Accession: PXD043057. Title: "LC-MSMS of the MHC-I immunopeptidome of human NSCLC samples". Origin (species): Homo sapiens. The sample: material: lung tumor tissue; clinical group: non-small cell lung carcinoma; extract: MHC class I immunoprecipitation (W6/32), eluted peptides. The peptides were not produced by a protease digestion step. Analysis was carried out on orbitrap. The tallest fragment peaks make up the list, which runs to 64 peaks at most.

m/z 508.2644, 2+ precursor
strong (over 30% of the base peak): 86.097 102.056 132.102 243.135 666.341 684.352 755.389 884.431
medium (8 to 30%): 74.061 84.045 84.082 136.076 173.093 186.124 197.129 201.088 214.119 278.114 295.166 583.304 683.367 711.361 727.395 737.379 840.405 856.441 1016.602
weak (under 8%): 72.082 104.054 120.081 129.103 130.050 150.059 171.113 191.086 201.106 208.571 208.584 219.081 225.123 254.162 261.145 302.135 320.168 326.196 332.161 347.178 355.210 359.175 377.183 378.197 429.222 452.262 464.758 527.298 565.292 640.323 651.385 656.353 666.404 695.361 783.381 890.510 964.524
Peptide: TPRPMTAEL
Estimated confidence: 0.99
Could also be: -
Monoisotopic mass: 1014.5168 Da
Bond coverage: 6 of 8
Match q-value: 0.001
From protein: Contactin-associated protein 1 (CNTNAP1, P78357)
Observed mass: 1014.514 Da
Order not fixed by the main ion series: T1-R3
Annotation: {"74.06": "a1", "84.05": "imm. E-H2O", "86.10": "imm. L/I", "102.06": "imm. E", "104.05": "imm. M", "132.10": "y1", "171.11": "a2", "173.09": "internal-TA", "201.09": "internal-AE", "243.14": "y2-H2O", "254.16": "internal-PR", "261.15": "y2", "302.14": "internal-TAE", "355.21": "b3", "378.20": "b7^2+", "452.26": "b4", "565.29": "b5-H2O", "583.30": "b5", "656.35": "a6", "666.34": "b6-H2O", "684.35": "b6", "727.40": "a7", "737.38": "b7-H2O", "755.39": "b7", "856.44": "a8", "884.43": "b8"}